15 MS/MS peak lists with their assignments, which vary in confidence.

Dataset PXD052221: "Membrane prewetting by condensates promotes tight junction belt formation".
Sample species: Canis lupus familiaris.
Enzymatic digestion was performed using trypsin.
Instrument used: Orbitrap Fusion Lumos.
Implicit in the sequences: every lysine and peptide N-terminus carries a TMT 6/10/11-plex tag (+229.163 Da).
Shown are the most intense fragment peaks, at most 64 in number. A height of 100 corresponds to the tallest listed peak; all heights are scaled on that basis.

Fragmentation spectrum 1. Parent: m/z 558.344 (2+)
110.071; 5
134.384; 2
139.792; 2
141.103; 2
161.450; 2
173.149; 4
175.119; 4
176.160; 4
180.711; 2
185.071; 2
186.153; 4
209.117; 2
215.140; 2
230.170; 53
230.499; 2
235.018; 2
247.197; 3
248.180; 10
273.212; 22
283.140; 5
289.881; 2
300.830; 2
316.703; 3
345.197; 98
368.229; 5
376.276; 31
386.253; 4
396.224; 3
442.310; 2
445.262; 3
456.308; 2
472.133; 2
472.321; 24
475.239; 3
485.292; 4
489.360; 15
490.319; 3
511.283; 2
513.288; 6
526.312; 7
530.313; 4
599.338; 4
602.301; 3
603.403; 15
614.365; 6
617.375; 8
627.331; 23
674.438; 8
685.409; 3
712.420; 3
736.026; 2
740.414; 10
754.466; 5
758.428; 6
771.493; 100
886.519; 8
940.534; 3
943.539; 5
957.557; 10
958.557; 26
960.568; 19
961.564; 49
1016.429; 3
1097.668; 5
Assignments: nothing assigned
Putative IDs: no peptide assigned

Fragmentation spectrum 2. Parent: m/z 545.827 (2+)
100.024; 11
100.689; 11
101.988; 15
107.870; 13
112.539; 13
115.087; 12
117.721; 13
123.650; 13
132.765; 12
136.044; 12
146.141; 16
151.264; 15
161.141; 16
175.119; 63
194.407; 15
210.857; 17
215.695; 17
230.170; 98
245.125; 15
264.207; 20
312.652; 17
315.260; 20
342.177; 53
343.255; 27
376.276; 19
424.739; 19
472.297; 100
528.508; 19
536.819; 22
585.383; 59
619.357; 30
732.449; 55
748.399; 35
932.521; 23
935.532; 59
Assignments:
175.119	y1
230.170	cleaved tag
245.125	y2-NH3
315.260	a1
342.177	y3-NH3
343.255	b1
472.297	b2
536.819	precursor-H2O 2+
585.383	b3
619.357	y5
732.449	b4
748.399	y6
Putative IDs: {"IEIFPSR": "70%", "none of these": "30%"}

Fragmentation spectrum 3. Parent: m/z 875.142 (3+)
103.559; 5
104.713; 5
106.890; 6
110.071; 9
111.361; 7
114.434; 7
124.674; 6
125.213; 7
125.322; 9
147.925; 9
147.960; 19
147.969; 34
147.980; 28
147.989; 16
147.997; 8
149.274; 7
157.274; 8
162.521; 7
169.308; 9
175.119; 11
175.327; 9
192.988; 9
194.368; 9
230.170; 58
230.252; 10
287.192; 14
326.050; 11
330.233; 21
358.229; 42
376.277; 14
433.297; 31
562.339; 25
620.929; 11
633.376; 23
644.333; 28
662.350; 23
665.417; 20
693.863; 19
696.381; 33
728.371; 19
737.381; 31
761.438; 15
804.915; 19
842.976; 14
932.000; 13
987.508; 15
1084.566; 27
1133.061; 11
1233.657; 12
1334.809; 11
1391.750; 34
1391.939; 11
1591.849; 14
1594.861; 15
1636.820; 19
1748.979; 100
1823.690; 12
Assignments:
230.170	cleaved tag
376.277	y1
433.297	y2
562.339	y3
633.376	y4
644.333	b9 2+
693.863	b10 2+
728.371	b11-H2O 2+
737.381	b11 2+
761.438	y5
932.000	b14 2+
987.508	b15-NH3 2+
1636.820	b12
Putative IDs: {"EAPRPYSEQVSYIIQAEGK": "99%"}

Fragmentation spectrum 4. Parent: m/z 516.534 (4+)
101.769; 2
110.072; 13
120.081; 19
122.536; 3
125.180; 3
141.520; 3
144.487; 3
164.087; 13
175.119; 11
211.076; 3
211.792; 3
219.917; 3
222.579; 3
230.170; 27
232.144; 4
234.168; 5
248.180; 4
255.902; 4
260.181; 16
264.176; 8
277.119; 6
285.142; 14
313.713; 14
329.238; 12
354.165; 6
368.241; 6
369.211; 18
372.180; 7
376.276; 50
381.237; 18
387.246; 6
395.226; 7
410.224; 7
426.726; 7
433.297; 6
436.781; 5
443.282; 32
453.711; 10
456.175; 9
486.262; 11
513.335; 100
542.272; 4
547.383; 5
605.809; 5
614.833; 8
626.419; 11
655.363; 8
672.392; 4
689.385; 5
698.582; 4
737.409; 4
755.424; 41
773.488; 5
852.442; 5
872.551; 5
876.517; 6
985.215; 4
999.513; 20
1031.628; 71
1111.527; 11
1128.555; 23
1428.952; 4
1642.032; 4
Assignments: nothing assigned
Putative IDs: no peptide assigned

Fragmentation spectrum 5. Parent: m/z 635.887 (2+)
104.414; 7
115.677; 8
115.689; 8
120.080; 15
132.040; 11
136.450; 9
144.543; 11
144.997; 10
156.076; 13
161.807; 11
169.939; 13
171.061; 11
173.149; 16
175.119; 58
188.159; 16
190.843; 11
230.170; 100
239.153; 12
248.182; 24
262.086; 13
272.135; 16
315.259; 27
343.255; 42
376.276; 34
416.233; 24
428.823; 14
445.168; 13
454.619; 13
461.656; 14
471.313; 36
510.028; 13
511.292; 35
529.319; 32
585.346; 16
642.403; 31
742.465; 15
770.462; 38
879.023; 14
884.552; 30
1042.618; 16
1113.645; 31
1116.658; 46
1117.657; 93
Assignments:
175.119	y1
230.170	cleaved tag
272.135	y2-NH3
416.233	b2
529.319	b3
642.403	b4
742.465	y6
770.462	b5
Putative IDs: {"GEILQIVNR": "65%", "none of these": "35%"}

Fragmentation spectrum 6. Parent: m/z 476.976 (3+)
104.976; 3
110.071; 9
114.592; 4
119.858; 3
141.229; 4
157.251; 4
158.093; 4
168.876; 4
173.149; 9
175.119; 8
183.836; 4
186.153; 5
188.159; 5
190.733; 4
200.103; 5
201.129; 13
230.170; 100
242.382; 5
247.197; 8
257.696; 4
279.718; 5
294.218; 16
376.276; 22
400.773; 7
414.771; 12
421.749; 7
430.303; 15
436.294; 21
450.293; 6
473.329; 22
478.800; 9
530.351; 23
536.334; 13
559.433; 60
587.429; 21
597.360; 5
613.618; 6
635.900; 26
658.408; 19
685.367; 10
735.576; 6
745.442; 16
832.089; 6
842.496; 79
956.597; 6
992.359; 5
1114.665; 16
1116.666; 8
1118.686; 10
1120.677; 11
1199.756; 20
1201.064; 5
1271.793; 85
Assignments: nothing assigned
Putative IDs: no peptide assigned

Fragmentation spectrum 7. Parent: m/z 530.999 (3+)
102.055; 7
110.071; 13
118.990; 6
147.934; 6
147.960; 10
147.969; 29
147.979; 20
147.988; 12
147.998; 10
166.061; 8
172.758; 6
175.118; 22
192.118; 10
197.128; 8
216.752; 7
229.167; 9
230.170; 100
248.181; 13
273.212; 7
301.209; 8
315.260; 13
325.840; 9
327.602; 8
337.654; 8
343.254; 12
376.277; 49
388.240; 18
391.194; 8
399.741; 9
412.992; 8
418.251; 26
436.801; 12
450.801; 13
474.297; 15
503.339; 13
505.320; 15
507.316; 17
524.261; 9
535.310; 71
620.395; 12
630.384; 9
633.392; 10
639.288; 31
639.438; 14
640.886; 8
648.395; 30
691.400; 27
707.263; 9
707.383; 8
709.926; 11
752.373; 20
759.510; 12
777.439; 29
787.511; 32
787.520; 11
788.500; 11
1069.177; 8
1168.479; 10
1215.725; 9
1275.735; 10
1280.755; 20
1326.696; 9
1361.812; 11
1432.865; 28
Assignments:
102.055	immonium E
230.170	cleaved tag
273.212	a1
301.209	b1
376.277	y1
450.801	b4 2+
505.320	y2
691.400	y3
759.510	a3
787.511	b3
1215.725	b6
Putative IDs: {"AKELWEK": "70%", "none of these": "30%"}

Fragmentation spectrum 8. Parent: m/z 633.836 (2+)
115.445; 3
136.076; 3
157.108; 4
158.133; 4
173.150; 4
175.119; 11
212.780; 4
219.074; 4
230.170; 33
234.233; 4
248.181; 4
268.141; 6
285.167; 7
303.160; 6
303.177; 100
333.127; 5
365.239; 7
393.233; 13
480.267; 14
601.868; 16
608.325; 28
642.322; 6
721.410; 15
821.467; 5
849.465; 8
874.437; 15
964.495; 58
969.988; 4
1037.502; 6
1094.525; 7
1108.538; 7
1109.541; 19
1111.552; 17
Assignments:
136.076	immonium Y
157.108	y1-H2O
175.119	y1
230.170	cleaved tag
285.167	y2-H2O
303.177	y2
365.239	a1
393.233	b1
480.267	b2
608.325	b3
642.322	y5-NH3
721.410	b4
821.467	a5
849.465	b5
874.437	y7
964.495	b6
Putative IDs: {"YSQLQDQR": "95%"}

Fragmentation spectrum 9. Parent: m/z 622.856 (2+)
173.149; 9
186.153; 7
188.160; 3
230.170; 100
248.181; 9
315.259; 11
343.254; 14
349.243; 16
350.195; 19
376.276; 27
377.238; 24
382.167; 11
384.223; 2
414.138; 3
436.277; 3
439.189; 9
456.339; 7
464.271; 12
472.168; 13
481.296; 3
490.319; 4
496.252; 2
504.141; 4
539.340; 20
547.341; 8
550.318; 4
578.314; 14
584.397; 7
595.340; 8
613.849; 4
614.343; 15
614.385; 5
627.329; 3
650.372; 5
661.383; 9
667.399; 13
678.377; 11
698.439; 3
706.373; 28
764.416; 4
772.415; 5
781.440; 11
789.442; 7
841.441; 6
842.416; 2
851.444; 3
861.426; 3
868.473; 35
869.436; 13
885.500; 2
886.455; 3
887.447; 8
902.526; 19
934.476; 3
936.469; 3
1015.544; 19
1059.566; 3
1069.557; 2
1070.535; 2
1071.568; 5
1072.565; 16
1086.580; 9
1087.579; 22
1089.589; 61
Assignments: nothing assigned
Putative IDs: no confident match

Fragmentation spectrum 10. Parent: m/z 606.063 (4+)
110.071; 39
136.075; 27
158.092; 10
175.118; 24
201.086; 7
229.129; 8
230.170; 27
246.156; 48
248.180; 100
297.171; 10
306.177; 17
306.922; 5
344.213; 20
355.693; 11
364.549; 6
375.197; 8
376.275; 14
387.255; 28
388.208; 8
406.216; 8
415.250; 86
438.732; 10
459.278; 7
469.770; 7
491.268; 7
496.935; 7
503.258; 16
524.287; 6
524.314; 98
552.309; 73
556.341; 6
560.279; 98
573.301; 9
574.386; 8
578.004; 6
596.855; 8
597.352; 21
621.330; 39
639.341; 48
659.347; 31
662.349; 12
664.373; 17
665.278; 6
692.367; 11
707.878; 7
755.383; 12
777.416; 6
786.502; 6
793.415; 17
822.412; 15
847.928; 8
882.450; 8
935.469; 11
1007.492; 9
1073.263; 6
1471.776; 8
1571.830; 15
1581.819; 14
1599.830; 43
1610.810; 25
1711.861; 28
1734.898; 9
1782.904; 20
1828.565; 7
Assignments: nothing assigned
Putative IDs: unidentified

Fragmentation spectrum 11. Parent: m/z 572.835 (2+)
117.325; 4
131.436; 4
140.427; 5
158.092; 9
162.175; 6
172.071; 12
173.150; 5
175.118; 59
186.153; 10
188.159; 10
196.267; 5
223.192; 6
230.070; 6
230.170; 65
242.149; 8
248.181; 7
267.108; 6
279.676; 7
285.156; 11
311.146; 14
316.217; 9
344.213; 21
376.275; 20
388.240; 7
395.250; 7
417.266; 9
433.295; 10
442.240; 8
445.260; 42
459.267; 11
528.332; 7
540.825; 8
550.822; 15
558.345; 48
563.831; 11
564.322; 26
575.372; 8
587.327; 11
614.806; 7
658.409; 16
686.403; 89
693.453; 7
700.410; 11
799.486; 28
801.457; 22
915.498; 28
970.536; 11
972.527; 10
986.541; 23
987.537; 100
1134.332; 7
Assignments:
158.092	y1-NH3
175.118	y1
230.170	cleaved tag
242.149	internal AAV
285.156	internal AAAA
388.240	b2
442.240	y5-NH3
558.345	b4
563.831	precursor-H2O 2+
564.322	precursor-NH3 2+
587.327	y7
658.409	a6
686.403	b6
Putative IDs: {"SAAVGAAAAAR": "75%", "none of these": "25%"}

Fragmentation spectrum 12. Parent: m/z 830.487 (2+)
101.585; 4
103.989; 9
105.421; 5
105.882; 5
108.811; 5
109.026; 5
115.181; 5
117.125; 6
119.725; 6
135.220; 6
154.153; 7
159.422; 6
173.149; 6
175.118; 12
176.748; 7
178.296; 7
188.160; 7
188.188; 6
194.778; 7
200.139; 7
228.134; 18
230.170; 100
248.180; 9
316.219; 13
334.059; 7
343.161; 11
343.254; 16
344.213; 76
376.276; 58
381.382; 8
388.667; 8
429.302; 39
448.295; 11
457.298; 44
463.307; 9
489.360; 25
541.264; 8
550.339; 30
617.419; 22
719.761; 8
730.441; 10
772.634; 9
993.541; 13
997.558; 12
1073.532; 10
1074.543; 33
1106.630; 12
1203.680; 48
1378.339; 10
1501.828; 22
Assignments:
230.170	cleaved tag
316.219	a1
344.213	b1
376.276	y1
429.302	a2
457.298	b2
463.307	y2
541.264	internal PLSGGE
550.339	y3
993.541	y8
997.558	b8
1106.630	y9
1203.680	y10
Putative IDs: {"NLPLSGGEISSK": "95%"}

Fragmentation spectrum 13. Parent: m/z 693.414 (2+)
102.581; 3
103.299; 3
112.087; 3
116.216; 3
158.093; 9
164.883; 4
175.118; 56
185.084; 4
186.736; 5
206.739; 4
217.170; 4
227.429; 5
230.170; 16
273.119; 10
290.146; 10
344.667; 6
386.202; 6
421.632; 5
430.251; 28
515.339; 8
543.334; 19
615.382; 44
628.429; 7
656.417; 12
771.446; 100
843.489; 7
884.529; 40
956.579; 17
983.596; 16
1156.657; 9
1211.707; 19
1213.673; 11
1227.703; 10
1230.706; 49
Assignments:
112.087	immonium R-NH3
158.093	y1-NH3
175.118	y1
230.170	cleaved tag
430.251	b2
515.339	a3
543.334	b3
656.417	b4
843.489	y7
956.579	y8
1211.707	b9
Putative IDs: {"EALLRAAWAR": "65%", "none of these": "35%"}

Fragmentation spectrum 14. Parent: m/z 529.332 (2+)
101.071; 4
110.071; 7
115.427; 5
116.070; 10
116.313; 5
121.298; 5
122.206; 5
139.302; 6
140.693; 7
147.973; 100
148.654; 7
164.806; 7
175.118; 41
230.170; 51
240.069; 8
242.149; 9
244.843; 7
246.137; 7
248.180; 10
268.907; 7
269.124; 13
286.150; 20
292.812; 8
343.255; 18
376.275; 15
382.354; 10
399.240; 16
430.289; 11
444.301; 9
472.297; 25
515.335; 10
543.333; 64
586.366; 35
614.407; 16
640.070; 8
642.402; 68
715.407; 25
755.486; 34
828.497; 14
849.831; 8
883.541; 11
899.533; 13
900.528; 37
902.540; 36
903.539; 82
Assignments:
101.071	immonium Q
175.118	y1
230.170	cleaved tag
242.149	internal LQ
286.150	y2-NH3
343.255	b1
399.240	y3-NH3
444.301	a2
472.297	b2
515.335	y4
543.333	b3
586.366	y5
614.407	a4
642.402	b4
715.407	y6
755.486	b5
883.541	b6
Putative IDs: {"LEAVLQR": "90%"}

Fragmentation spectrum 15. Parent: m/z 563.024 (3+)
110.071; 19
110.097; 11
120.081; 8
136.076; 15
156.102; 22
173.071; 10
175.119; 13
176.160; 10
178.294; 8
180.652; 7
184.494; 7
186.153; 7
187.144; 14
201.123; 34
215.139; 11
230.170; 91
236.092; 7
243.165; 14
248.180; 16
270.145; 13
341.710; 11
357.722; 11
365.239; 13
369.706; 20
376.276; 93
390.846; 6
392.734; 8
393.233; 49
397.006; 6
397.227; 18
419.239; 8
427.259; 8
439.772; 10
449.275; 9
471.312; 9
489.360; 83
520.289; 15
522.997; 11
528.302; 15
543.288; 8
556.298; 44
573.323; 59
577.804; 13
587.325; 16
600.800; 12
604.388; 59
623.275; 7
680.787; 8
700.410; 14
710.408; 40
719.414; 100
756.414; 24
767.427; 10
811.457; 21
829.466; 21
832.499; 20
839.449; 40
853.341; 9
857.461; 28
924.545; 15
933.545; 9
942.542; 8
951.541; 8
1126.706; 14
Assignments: nothing assigned
Putative IDs: no reliable match